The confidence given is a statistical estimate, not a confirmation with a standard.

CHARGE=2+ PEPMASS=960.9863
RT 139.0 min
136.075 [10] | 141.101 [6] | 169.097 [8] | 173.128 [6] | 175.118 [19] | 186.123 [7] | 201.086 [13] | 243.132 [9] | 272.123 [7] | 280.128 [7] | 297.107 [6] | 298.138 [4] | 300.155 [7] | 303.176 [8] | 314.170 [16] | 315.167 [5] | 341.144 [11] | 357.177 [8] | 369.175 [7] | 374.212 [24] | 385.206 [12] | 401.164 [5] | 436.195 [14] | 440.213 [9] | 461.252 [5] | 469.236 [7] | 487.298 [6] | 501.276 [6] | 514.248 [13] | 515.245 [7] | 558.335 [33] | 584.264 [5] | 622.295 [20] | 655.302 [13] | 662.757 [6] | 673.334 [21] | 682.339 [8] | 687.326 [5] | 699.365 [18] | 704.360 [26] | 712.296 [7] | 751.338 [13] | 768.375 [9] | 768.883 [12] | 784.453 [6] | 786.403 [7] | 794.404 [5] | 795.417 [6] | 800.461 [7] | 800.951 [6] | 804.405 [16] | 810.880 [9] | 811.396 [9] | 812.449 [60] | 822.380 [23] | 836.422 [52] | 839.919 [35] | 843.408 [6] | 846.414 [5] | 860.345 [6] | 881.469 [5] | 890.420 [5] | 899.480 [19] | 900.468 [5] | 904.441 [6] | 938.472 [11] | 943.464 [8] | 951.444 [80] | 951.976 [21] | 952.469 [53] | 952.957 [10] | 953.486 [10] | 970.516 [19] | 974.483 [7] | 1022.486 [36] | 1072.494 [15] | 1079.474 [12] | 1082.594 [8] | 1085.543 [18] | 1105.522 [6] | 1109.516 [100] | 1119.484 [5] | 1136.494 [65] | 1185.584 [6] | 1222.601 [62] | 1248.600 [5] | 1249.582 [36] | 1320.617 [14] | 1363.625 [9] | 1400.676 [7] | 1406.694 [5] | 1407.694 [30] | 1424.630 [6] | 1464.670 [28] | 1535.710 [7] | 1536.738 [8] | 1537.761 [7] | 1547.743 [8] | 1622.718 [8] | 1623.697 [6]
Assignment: LEAAEK(+58.01)LSANYDAIAQR, 75%
Precursor neutral mass: 1919.958 Da
Fragment annotation:
p-17^2 952.469
y7 836.422
y15^2 839.919
y5 558.335
y12^2 704.360
y3 374.212
p-18^2 951.976
y1 175.118
b10 1085.543
b3 314.170
y14^2 804.405
b5 514.248
y13^2 768.883
b4 385.206
b9-18 953.486
imm Y 136.075
b2 243.132
b12 1363.625
b6-18 682.339
b14 1547.743
y2 303.176
int. EAA 272.123
int. DAI 300.155
b7-18 795.417
y4 487.298
y16^2 904.441
b8 900.468
b11 1248.600
int. EAAE 401.164

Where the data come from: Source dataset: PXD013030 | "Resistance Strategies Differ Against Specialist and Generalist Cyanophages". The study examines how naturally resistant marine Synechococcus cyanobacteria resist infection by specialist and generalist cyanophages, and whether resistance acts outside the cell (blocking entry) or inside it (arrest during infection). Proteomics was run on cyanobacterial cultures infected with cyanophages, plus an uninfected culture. Sample conditions: organism: Synechococcus; treatment: cyanophage infection. The protease used was trypsin. The spectra come from Q Exactive, and fragmentation was by HCD.